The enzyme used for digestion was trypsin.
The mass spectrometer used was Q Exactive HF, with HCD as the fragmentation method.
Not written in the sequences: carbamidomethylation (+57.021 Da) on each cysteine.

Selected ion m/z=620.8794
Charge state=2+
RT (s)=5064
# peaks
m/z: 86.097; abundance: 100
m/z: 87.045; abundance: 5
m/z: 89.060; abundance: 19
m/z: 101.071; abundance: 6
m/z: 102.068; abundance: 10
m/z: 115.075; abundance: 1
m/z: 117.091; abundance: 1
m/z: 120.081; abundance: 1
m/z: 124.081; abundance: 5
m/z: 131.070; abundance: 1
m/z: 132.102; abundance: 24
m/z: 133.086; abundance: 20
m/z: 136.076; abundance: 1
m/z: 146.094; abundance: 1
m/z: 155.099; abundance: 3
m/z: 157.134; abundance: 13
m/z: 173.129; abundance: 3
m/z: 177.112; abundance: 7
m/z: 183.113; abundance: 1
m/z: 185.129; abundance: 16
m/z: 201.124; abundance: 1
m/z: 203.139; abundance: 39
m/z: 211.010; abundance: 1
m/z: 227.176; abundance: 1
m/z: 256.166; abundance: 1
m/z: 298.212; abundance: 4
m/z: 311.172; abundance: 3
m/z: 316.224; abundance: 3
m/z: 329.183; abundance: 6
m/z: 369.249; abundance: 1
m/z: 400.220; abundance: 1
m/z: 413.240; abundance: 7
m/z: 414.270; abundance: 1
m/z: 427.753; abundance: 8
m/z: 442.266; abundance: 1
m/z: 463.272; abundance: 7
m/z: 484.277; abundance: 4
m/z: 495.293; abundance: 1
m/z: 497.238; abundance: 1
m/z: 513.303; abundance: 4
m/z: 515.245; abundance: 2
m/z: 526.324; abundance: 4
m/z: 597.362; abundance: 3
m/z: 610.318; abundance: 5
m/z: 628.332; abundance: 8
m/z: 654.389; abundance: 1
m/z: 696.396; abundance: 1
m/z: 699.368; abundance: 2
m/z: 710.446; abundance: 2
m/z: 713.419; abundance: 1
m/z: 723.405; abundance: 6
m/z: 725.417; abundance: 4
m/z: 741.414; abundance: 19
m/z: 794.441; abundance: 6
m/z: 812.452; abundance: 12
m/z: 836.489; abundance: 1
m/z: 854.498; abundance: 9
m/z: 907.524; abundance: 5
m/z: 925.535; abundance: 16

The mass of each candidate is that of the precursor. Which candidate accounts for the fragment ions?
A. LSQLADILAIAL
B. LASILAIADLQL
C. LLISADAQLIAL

Option A.

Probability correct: 0.99
Identified fragments: 86.10 (imm(L/I)), 101.07 (imm(Q)), 132.10 (y1), 173.13 (a2), 183.11 (b2-H2O), 185.13 (y2-H2O), 201.12 (b2), 203.14 (y2), 227.18 (internal IL), 256.17 (internal AIA), 298.21 (y3-H2O), 311.17 (b3-H2O), 316.22 (y3), 329.18 (b3), 369.25 (y4-H2O), 400.22 (internal SQLA), 413.24 (internal LADI), 414.27 (a4), 442.27 (b4), 495.29 (b5-H2O), 513.30 (b5), 610.32 (b6-H2O), 628.33 (b6), 710.45 (y7-H2O), 713.42 (a7), 723.41 (b7-H2O), 741.41 (b7), 836.49 (b8-H2O), 854.50 (b8), 907.52 (b9-H2O), 925.54 (b9)